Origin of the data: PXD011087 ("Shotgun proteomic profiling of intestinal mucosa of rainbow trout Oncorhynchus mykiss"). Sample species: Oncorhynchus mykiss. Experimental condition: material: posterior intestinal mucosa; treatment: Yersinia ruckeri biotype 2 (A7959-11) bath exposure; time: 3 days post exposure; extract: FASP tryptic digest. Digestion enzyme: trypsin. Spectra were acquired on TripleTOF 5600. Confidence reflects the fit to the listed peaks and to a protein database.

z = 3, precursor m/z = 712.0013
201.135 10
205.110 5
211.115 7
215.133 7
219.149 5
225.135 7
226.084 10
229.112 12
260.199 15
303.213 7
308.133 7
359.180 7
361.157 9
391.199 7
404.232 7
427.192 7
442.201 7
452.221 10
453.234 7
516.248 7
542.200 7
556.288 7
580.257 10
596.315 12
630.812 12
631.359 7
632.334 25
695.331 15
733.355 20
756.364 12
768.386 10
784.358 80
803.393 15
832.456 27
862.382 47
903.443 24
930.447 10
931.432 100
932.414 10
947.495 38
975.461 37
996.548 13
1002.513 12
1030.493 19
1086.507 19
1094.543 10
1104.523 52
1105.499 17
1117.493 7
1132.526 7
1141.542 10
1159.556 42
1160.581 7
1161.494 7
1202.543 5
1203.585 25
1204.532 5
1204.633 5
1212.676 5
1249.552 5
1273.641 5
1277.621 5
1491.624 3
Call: EGRPSGEAFVELENEDDLK
Estimated probability: 90%
Modified residues: none | Molecular formula: C90H140N24O36 | Theoretical neutral mass: 2132.9862 Da | Backbone bonds with an ion: 6 of 18
Labelled peaks: 260.199 = y(2) +LK, 862.382 = y(7), 975.461 = y(8) +L, 1104.523 = y(9) +E, 1203.585 = y(10) +V, 784.358 = b(8), 931.432 = b(9) +F, 1030.493 = b(10) +V, 1159.556 = b(11) +E, 1086.507 = y(9)-H2O, 1141.542 = b(11)-H2O, 756.364 = a(8)